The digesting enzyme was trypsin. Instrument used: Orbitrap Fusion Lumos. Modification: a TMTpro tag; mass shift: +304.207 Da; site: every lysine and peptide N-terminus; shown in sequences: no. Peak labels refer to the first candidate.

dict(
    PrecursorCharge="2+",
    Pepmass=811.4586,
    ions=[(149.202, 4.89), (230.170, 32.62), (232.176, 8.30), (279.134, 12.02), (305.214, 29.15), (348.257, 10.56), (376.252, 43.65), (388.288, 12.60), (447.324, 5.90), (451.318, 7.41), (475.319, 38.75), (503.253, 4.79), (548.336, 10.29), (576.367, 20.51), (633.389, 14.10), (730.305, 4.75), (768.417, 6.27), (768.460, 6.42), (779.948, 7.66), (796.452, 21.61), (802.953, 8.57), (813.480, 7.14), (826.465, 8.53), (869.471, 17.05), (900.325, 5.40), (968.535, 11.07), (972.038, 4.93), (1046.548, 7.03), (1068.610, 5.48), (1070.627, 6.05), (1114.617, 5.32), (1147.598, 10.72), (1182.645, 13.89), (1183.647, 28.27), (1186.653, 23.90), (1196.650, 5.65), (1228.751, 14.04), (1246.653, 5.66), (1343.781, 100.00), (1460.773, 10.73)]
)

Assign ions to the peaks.
279.134: y2, 826.465: y4, 1046.548: y6, 1147.598: y7, 1246.653: y8, 376.252: b1, 475.319: b2, 576.367: b3, 633.389: b4, 796.452: b5, 1228.751: b6, 1343.781: b7, 348.257: a1, 447.324: a2, 768.460: a5, 548.336: internal-KD, 768.417: internal-GYKD, 305.214: intact tag

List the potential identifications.
AVTGYKDPY
Posterior probability: 0.99